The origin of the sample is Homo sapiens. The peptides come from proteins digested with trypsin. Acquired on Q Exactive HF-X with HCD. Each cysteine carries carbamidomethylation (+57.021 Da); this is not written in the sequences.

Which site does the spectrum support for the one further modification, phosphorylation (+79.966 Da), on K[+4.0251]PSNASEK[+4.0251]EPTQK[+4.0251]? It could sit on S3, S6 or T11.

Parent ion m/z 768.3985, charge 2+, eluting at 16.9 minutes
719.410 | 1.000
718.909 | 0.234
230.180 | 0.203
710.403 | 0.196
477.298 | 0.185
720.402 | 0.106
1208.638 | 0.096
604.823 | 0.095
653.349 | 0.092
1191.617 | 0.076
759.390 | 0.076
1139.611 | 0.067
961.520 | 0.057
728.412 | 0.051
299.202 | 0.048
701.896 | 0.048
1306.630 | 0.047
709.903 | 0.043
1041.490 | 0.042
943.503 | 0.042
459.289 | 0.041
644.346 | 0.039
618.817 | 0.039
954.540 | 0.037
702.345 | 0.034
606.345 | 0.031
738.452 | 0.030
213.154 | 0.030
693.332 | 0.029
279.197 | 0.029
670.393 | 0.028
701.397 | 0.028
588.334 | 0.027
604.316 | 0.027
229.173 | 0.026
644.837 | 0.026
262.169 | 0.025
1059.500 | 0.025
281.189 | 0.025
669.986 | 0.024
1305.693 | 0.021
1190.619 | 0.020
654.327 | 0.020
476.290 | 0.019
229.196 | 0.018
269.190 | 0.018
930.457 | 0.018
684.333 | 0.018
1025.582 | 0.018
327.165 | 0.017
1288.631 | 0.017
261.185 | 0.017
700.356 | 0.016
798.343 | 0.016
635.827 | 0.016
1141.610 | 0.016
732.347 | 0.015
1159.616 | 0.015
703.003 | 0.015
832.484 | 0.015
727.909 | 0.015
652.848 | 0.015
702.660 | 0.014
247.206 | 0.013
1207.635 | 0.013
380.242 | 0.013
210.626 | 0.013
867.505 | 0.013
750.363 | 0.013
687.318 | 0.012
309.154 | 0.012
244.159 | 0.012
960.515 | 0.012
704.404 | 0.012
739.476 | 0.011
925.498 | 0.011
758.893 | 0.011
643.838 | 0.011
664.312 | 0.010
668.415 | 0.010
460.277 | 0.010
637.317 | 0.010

The evidence from y8 at 954.540, y9 at 1025.582 and y10 at 1139.611 fits S3 and not S6. It is S3, and not T11, that fits y4 at 477.298, y8 at 954.540 and y10 at 1139.611. The site of modification is S3; the peptide is K[+4.0251]PS[+79.9663]NASEK[+4.0251]EPTQK[+4.0251].

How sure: 0.99
Fragment matches:
m/z 213.154: b2-NH3
m/z 230.180: b2
m/z 261.185: y2-H2O
m/z 262.169: y2-NH3
m/z 279.197: y2
m/z 299.202: b3-H3PO4
m/z 309.154: int(PTQ-H2O)
m/z 327.165: int(PTQ)
m/z 380.242: y3
m/z 459.289: y4-H2O
m/z 460.277: y4-NH3
m/z 477.298: y4
m/z 588.334: y5-H2O
m/z 604.823: y11-H3PO4++
m/z 606.345: y5
m/z 644.346: b12-H3PO4++
m/z 653.349: y12-H3PO4++
m/z 684.333: b12-H2O++
m/z 693.332: b12++
m/z 700.356: b7-H3PO4
m/z 702.345: y12++
m/z 719.410: p-H3PO4++
m/z 738.452: y6
m/z 759.390: p-H2O++
m/z 798.343: b7
m/z 832.484: b8-H3PO4
m/z 867.505: y7
m/z 930.457: b8
m/z 954.540: y8
m/z 961.520: b9-H3PO4
m/z 1025.582: y9
m/z 1041.490: b9-H2O
m/z 1059.500: b9
m/z 1139.611: y10
m/z 1159.616: b11-H3PO4
m/z 1208.638: y11-H3PO4
m/z 1305.693: y12-H3PO4
m/z 1306.630: y11